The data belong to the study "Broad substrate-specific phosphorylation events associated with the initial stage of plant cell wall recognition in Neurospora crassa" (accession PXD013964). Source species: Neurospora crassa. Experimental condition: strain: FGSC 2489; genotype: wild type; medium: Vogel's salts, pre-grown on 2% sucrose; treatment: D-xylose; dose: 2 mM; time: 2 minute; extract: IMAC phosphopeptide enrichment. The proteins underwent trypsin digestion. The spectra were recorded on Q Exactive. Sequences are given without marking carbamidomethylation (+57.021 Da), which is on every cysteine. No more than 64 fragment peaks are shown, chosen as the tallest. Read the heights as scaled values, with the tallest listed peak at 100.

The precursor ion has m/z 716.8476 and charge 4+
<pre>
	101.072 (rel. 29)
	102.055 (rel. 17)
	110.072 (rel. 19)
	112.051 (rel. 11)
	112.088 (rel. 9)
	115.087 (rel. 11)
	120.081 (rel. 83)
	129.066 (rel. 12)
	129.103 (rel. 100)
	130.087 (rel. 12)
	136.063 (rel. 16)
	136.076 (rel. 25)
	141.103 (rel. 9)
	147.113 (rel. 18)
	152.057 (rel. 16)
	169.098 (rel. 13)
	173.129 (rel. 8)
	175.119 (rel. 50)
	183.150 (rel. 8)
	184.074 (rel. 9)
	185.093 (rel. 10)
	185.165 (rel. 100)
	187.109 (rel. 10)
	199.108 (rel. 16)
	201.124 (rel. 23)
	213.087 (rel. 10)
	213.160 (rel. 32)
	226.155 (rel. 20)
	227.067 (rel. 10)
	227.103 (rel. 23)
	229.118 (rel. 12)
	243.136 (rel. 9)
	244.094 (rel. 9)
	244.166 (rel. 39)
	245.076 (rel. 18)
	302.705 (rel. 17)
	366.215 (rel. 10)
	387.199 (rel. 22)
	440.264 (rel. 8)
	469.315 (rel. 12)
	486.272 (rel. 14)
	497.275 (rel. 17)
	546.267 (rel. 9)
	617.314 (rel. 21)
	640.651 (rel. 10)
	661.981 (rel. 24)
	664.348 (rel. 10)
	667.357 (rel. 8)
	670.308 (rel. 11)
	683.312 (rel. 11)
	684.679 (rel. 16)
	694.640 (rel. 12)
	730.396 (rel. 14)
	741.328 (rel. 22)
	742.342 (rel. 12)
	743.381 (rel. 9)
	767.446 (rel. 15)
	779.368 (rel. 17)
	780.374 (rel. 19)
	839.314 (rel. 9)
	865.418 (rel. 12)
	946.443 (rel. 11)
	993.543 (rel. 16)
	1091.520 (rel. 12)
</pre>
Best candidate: LVEDLEEENKLAFQDPESAAS[Phospho]PKPK - likely, 80%; LVEDLEEENKLAFQDPES[Phospho]AASPKPK - long shot, 10%
The doubt is over which residue is modified.
Protein match: Rho-GTPase-activating protein 8 (NCU09537, Q7S2C4)
Residues: 152-176
Precursor neutral mass: 2863.361 Da
Ion assignments, assuming the first: {"147.113": "y1", "244.166": "y2", "469.315": "y4", "865.418": "y8", "1091.520": "y10", "546.267": "y10 2+", "213.160": "b2", "129.103": "y1-H2O", "130.087": "y1-NH3", "226.155": "y2-H2O", "767.446": "y8-H3PO4", "993.543": "y10-H3PO4", "497.275": "y10-H3PO4 2+", "185.165": "a2", "101.072": "Q immonium", "102.055": "E immonium", "120.081": "F immonium"}